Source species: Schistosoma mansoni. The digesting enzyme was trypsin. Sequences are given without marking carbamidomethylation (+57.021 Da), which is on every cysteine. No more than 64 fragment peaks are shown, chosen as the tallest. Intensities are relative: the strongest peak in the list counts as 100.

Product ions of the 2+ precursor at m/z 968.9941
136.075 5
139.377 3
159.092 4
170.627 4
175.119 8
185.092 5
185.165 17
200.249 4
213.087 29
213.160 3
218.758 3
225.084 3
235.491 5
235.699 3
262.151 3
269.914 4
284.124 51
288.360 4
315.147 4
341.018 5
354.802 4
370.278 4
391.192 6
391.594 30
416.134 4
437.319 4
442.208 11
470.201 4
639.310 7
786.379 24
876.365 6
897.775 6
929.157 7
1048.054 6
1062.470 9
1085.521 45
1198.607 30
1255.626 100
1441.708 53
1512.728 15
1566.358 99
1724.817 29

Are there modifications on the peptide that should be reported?
Nope.

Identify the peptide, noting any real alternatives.
IVPDAWGLDALFFTESR, probability 0.99

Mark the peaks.
159.092 → imm(W)
175.119 → y1
185.092 → PD-CO internal
185.165 → a2
213.087 → PD internal
213.160 → b2
262.151 → y2
284.124 → PDA internal
315.147 → AWG internal
391.192 → y3
470.201 → PDAW internal
639.310 → y5
786.379 → y6
1085.521 → y9
1198.607 → y10
1255.626 → y11
1441.708 → y12
1512.728 → y13
1724.817 → y15

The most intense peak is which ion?
m/z 1255.626 corresponds to y11, i.e. the last 11 residues (GLDALFFTESR), charge 1+.

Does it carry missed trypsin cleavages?
Missed cleavages: none.